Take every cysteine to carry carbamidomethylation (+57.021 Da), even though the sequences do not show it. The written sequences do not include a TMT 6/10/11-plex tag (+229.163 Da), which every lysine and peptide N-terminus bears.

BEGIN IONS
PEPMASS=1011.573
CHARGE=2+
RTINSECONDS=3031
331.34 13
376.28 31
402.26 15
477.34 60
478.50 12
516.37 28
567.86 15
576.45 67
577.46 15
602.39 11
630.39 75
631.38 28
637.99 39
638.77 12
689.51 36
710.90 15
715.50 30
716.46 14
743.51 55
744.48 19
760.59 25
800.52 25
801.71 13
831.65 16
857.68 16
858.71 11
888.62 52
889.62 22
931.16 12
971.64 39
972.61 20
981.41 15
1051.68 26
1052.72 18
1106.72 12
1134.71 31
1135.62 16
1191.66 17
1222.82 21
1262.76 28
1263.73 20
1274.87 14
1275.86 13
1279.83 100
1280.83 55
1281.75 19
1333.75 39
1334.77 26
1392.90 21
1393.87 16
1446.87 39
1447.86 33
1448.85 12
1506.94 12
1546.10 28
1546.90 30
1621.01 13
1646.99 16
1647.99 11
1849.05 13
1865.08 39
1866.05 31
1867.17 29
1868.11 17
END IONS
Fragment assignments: y1 +K 376.28, y2 +T 477.34, y3 +V 576.45, y4 +I 689.51, y5 +A 760.59, y6 +A 831.65, y7 +G 888.62, y8 +Y 1051.68, y10 +GN 1222.82, y11 +G 1279.83, y12 +I 1392.90, y13 +N 1506.94, y14 +N 1621.01, b1 +T 331.34, b2 +A 402.26, b3 +N 516.37, b4 +N 630.39, b5 +I 743.51, b6 +G 800.52, b7 +G 857.68, b8 +N 971.64, b9 +Y 1134.71, b10 +G 1191.66, b11 +A 1262.76, b12 +A 1333.75, b13 +I 1446.87, b15 +VT 1646.99, a4 602.39, a5 715.50, y2 isotope 478.50, y3 isotope 577.46, b4 isotope 631.38, b5 isotope 744.48, b6 isotope 801.71, b7 isotope 858.71, y7 isotope 889.62, b8 isotope 972.61, y8 isotope 1052.72, b9 isotope 1135.62, b11 isotope 1263.73, y11 isotope 1280.83, b12 isotope 1334.77, y12 isotope 1393.87, b13 isotope 1447.86, b15 isotope 1647.99
Shortlist:
1. TANNIGGNYGAAIVTK (99%)
Formula: C83[13C]8H150N22[15N]2O27
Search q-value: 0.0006
Precursor neutral mass: 2021.131 Da
Residues whose order the peaks leave open: none

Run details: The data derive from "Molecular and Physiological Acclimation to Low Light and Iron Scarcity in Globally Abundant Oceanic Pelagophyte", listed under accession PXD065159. The sample analysed here came from Pelagomonas calceolata. Sample details: strain: CCMP1756; material: cells; medium: Aquil synthetic seawater; mixed conditions: iron replete, deplete and resupply at high and low light, day and night, plus pooled reference; fraction: 4. Enzymatic digestion was performed using trypsin. MS/MS on LTQ Orbitrap Velos, fragmentation by CID. Fragment masses are of low resolution, good to about 0.5 m/z.